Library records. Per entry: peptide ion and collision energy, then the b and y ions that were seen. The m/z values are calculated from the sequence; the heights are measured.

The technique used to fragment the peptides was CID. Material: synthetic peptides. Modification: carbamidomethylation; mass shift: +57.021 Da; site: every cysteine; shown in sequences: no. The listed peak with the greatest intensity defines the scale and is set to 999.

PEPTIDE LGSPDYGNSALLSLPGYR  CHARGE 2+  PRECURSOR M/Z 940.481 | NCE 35
395.204 = 20 "y3"
470.225 = 30 "b5"
492.257 = 999 "y4"
495.293 = 10 "y9^2"
538.809 = 30 "y10^2"
595.830 = 10 "y11^2"
605.341 = 350 "y5"
624.341 = 20 "y12^2"
633.288 = 40 "b6"
690.309 = 30 "b7"
692.373 = 799 "y6"
705.872 = 30 "y13^2"
763.386 = 20 "y14^2"
804.352 = 50 "b8"
805.457 = 500 "y7"
811.912 = 909 "y15^2"
855.428 = 290 "y16^2"
883.939 = 50 "y17^2"
891.384 = 60 "b9"
918.541 = 450 "y8"
962.421 = 40 "b10"
989.578 = 150 "y9"
1075.505 = 140 "b11"
1076.610 = 280 "y10"
1188.589 = 210 "b12"
1190.653 = 110 "y11"
1247.674 = 330 "y12"
1275.622 = 110 "b13"
1388.706 = 250 "b14"
1410.738 = 130 "y13"
1485.758 = 10 "b15"
1525.765 = 30 "y14"
1622.817 = 20 "y15"
1705.843 = 30 "b17"

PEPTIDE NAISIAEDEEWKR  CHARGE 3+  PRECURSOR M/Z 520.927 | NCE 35
186.087 = 60 "b2"
299.171 = 120 "b3"
386.203 = 10 "b4"
496.228 = 50 "y7^2"
499.287 = 10 "b5"
531.746 = 100 "y8^2"
588.288 = 60 "y9^2"
631.804 = 809 "y10^2"
688.346 = 999 "y11^2"
723.865 = 60 "y12^2"

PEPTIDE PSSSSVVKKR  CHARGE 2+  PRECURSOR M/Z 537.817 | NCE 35
175.119 = 300 "y1"
185.092 = 120 "b2"
272.124 = 50 "b3"
303.214 = 270 "y2"
315.227 = 20 "y5^2"
359.156 = 130 "b4"
402.259 = 80 "y7^2"
431.309 = 370 "y3"
446.188 = 949 "b5"
450.761 = 40 "b9^2"
489.291 = 999 "y9^2"
530.377 = 609 "y4"
545.257 = 40 "b6"
629.446 = 280 "y5"
644.325 = 120 "b7"
716.478 = 390 "y6"
772.420 = 130 "b8"
803.510 = 300 "y7"
890.542 = 500 "y8"
900.515 = 400 "b9"
977.574 = 250 "y9"

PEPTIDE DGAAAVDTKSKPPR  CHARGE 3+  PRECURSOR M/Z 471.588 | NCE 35
173.056 = 100 "b2"
244.093 = 190 "b3"
315.130 = 70 "b4"
356.727 = 10 "y6^2"
369.224 = 100 "y3"
386.167 = 50 "b5"
407.251 = 100 "y7^2"
464.764 = 110 "y8^2"
485.235 = 10 "b6"
514.298 = 320 "y9^2"
549.817 = 529 "y10^2"
584.352 = 30 "y5"
585.336 = 999 "y11^2"
620.854 = 160 "y12^2"
649.365 = 20 "y13^2"

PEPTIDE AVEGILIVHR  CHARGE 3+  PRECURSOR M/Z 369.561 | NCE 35
171.113 = 160 "b2"
175.119 = 20 "y1"
262.669 = 20 "y4^2"
300.155 = 30 "b3"
312.178 = 10 "y2"
357.177 = 20 "b4"
404.264 = 170 "y7^2"
411.246 = 20 "y3"
468.785 = 999 "y8^2"
518.319 = 40 "y9^2"
524.330 = 10 "y4"
583.345 = 10 "b6"

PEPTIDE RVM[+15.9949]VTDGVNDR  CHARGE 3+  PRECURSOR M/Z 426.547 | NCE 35
175.119 = 31 "y1"
202.110 = 62 "b3^2"
251.644 = 21 "b4^2"
252.132 = 41 "y4^2"
256.177 = 21 "b2"
280.643 = 93 "y5^2"
290.146 = 51 "y2"
302.168 = 628 "b5^2"
338.156 = 155 "y6^2"
359.681 = 103 "b6^2"
388.192 = 134 "b7^2"
388.680 = 175 "y7^2"
403.212 = 134 "b3"
404.189 = 999 "y3"
437.726 = 340 "b8^2"
438.215 = 175 "y8^2"
494.748 = 21 "b9^2"
502.281 = 309 "b4"
503.257 = 196 "y4"
511.732 = 31 "y9^2"
560.279 = 206 "y5"
561.266 = 72 "y10^2"
603.328 = 165 "b5"
675.306 = 319 "y6"
718.355 = 82 "b6"
775.377 = 124 "b7"
776.353 = 62 "y7"

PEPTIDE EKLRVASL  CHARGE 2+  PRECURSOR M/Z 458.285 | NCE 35
132.102 = 67 "y1"
219.134 = 999 "y2"
258.145 = 89 "b2"
290.171 = 111 "y3"
349.221 = 55 "b6^2"
371.229 = 222 "b3"
389.239 = 100 "y4"
392.737 = 955 "b7^2"
393.763 = 611 "y7^2"
527.330 = 133 "b4"
545.341 = 355 "y5"
626.398 = 100 "b5"
658.425 = 910 "y6"
697.436 = 377 "b6"
784.468 = 133 "b7"

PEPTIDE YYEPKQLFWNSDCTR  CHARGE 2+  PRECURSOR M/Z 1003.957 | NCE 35
436.197 = 172 "y3"
456.177 = 34 "b3"
543.227 = 69 "y8^2"
551.224 = 69 "y4"
599.769 = 34 "y9^2"
638.256 = 138 "y5"
681.324 = 34 "b5"
727.846 = 103 "y11^2"
728.848 = 69 "b11^2"
752.299 = 207 "y6"
776.372 = 999 "y12^2"
809.383 = 138 "b6"
840.894 = 172 "y13^2"
916.901 = 69 "b14^2"
922.467 = 172 "b7"
938.378 = 586 "y7"
1069.535 = 69 "b8"
1085.447 = 379 "y8"
1198.531 = 310 "y9"
1255.615 = 34 "b9"
1326.590 = 241 "y10"
1551.737 = 172 "y12"
1571.717 = 34 "b12"

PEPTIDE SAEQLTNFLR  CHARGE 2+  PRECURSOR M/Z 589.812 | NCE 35
175.119 = 80 "y1"
288.119 = 310 "b3"
382.227 = 20 "y6^2"
416.178 = 130 "b4"
435.271 = 260 "y3"
446.256 = 30 "y7^2"
510.777 = 370 "y8^2"
529.262 = 470 "b5"
546.296 = 20 "y9^2"
549.314 = 440 "y4"
630.309 = 190 "b6"
650.362 = 999 "y5"
744.352 = 100 "b7"
763.446 = 430 "y6"
891.505 = 390 "y7"
1004.505 = 200 "b9"
1020.547 = 80 "y8"

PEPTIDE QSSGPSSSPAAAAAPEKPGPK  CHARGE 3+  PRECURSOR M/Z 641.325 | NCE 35
216.098 = 30 "b2"
244.166 = 20 "y2"
301.187 = 20 "y3"
303.130 = 20 "b3"
360.151 = 20 "b4"
376.719 = 290 "y7^2"
398.240 = 120 "y4"
412.237 = 120 "y8^2"
447.756 = 60 "y9^2"
457.204 = 20 "b5"
483.274 = 90 "y10^2"
518.793 = 40 "y11^2"
526.335 = 120 "y5"
544.236 = 20 "b6"
554.311 = 30 "y12^2"
602.838 = 270 "y13^2"
631.268 = 20 "b7"
646.354 = 110 "y14^2"
655.377 = 30 "y6"
689.870 = 589 "y15^2"
718.300 = 20 "b8"
733.386 = 270 "y16^2"
752.430 = 999 "y7"
781.912 = 629 "y17^2"
810.423 = 509 "y18^2"
811.394 = 90 "b18^2"
823.467 = 230 "y8"
839.905 = 20 "b19^2"
853.939 = 769 "y19^2"
886.390 = 10 "b10"
888.432 = 70 "b20^2"
894.504 = 160 "y9"
897.455 = 100 "y20^2"
957.427 = 10 "b11"
965.541 = 60 "y10"
1036.579 = 20 "y11"

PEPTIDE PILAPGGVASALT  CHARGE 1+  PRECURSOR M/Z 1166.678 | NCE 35
395.265 = 20 "b4"
549.340 = 20 "b6"
606.361 = 50 "b7"
705.429 = 170 "b8"
772.420 = 909 "y9"
776.466 = 160 "b9"
843.457 = 270 "y10"
863.499 = 180 "b10"
934.536 = 440 "b11"
956.541 = 80 "y11"
1047.620 = 999 "b12"

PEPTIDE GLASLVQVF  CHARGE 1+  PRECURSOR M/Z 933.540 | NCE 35
393.213 = 30 "y3"
442.266 = 40 "b5"
492.282 = 30 "y4"
541.334 = 140 "b6"
669.393 = 260 "b7"
692.398 = 20 "y6"
763.435 = 30 "y7"
768.461 = 999 "b8"

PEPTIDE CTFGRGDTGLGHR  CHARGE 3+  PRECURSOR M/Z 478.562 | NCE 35
175.119 = 70 "y1"
185.103 = 30 "y3^2"
241.645 = 20 "y4^2"
262.086 = 100 "b2"
270.156 = 40 "y5^2"
311.642 = 30 "b5^2"
312.178 = 40 "y2"
320.680 = 100 "y6^2"
340.153 = 20 "b6^2"
369.199 = 250 "y3"
378.193 = 30 "y7^2"
397.666 = 70 "b7^2"
406.704 = 40 "y8^2"
409.154 = 50 "b3"
448.190 = 120 "b8^2"
466.175 = 470 "b4"
482.283 = 10 "y4"
513.265 = 180 "y10^2"
533.243 = 70 "b10^2"
539.305 = 90 "y5"
561.753 = 30 "b11^2"
586.800 = 999 "y11^2"
622.277 = 50 "b5"
630.283 = 80 "b12^2"
637.323 = 140 "y12^2"
640.353 = 70 "y6"
679.298 = 10 "b6"
755.379 = 20 "y7"
794.325 = 60 "b7"
952.394 = 30 "b9"